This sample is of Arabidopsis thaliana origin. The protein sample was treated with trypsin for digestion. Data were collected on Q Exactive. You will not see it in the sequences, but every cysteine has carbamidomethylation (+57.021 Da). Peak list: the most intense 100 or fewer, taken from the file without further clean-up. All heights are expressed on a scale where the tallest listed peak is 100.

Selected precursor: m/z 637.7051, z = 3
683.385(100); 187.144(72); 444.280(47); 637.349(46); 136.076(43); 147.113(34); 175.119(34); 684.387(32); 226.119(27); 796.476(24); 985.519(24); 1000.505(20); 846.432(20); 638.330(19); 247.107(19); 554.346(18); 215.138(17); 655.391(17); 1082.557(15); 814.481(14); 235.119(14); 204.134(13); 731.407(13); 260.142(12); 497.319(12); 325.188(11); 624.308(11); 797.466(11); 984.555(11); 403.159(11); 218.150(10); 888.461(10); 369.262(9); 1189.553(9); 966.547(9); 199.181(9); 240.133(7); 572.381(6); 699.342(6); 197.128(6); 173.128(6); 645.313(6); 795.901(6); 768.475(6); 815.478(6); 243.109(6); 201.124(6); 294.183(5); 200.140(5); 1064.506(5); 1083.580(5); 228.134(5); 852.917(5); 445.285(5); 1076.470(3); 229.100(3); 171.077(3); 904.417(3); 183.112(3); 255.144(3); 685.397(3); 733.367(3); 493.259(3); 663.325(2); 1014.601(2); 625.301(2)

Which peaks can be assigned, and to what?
[(147.113, "y1"), (369.262, "b3"), (444.280, "y4"), (445.285, "y4 13C"), (497.319, "b4"), (554.346, "b5"), (572.381, "y5"), (655.391, "a6"), (683.385, "b6"), (684.387, "b6 13C"), (768.475, "a7"), (796.476, "b7"), (797.466, "y7-NH3"), (814.481, "y7"), (815.478, "y7 13C"), (966.547, "b9-H2O"), (984.555, "b9"), (1014.601, "y9")]

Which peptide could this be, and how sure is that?
RVIQGELTSLNQKPSLK [very high]

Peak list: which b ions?
b3, b4, b5, b6, b7 and b9.